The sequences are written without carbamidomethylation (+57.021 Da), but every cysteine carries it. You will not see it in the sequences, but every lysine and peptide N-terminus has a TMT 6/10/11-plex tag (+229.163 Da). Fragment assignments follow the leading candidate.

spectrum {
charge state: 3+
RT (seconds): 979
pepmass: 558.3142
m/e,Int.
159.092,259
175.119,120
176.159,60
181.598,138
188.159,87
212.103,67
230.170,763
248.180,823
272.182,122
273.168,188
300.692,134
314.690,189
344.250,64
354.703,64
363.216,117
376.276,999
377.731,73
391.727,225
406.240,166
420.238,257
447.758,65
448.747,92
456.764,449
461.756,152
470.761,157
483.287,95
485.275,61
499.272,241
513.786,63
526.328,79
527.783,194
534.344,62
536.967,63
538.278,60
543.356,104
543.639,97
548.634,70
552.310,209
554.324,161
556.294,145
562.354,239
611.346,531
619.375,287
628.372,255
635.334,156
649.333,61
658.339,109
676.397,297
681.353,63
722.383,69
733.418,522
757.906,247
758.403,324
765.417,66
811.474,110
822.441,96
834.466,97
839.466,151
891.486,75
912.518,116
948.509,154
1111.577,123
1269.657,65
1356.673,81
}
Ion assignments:
y1: 376.28
y2: 562.35
y3: 619.38
y4: 676.40
y5: 733.42
y6: 834.47
y7: 891.49
y8: 948.51
b5: 628.37
b5^2: 314.69
b6^2: 363.22
b7^2: 391.73
b8: 839.47
b8^2: 420.24
b9^2: 470.76
b10^2: 499.27
b11^2: 527.78
b12: 1111.58
b12^2: 556.29
b13^2: 649.33
y2-17^2: 273.17
y13-18: 1269.66
y13-18^2: 635.33
b3-17: 483.29
b4-17: 554.32
b5-17: 611.35
b6-17^2: 354.70
b7-17: 765.42
b8-17: 822.44
b9-18^2: 461.76
a8: 811.47
prec-18^3: 552.31
internal-GPG: 212.10
W immonium: 159.09
intact tag: 230.17
Best hit: RGGAGPGGTGGGWK [0.99]
Share of listed intensity explained: 66% | Bond coverage: 9 of 13 | Source protein: Golgi apparatus protein 1 (Glg1, Q62638) | Residues: 90-103 | Protein's organism: Rattus norvegicus

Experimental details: Sampled organism(s): Rattus norvegicus. Conditions of this sample: material: whole brain. The proteins were cleaved with trypsin. Spectra were acquired by HCD fragmentation; the instrument was Orbitrap Fusion.